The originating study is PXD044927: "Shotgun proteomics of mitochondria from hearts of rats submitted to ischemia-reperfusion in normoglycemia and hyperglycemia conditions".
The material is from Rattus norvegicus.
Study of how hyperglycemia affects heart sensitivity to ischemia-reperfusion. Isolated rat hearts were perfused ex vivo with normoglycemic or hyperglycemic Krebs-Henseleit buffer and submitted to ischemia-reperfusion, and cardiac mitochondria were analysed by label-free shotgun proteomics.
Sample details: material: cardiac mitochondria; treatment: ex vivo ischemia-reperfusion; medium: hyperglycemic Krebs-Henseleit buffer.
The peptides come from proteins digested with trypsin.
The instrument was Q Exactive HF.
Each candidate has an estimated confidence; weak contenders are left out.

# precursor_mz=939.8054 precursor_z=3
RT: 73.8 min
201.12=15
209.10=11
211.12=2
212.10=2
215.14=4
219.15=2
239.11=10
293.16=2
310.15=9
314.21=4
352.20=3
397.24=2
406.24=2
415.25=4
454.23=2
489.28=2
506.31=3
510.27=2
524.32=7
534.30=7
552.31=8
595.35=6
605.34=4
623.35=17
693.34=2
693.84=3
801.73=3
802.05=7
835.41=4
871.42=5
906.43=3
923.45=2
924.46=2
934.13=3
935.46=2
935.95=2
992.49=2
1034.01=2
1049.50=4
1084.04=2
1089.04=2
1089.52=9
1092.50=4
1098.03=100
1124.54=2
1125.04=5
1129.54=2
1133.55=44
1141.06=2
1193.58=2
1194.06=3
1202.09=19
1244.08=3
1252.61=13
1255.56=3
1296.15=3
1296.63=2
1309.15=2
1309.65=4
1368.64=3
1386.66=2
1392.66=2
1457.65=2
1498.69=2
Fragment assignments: 923.45: y(7), 693.34: y(10)++, 871.42: y(13)++, 935.95: y(14)++, 992.49: y(15)++, 1049.50: y(16)++, 1098.03: y(17)++, 1133.55: y(18)++, 1202.09: y(19)++, 1252.61: y(20)++, 835.41: y(20)+++, 1309.15: y(21)++, 201.12: b(2), 314.21: b(3), 415.25: b(4), 552.31: b(5), 623.35: b(6), 906.43: y(7)-NH3, 1092.50: y(8)-NH3, 1255.56: y(9)-NH3, 1368.64: y(10)-NH3, 1089.04: y(17)-H2O++, 1089.52: y(17)-NH3++, 1124.54: y(18)-H2O++, 1125.04: y(18)-NH3++, 1193.58: y(19)-NH3++, 397.24: b(4)-H2O, 534.30: b(5)-H2O, 605.34: b(6)-H2O, 524.32: a(5), 595.35: a(6), 934.13: parent-NH3+++, 209.10: int HA, 211.12: int TH-CO, 212.10: int PN, 215.14: int IT, 239.11: int TH, 310.15: int THA, 352.20: int ITH, 454.23: int PNLE, 693.84: y(10)++ iso1, 1309.65: y(21)++ iso1
Sequence: SLITHAPNLENIELYWNSYNNRR [99%]
Mass error: -1.8 ppm
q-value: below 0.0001
Source protein: Protein NDRG2 (Ndrg2, Q8VBU2)
Species: Rattus norvegicus
Measured neutral mass: 2816.394 Da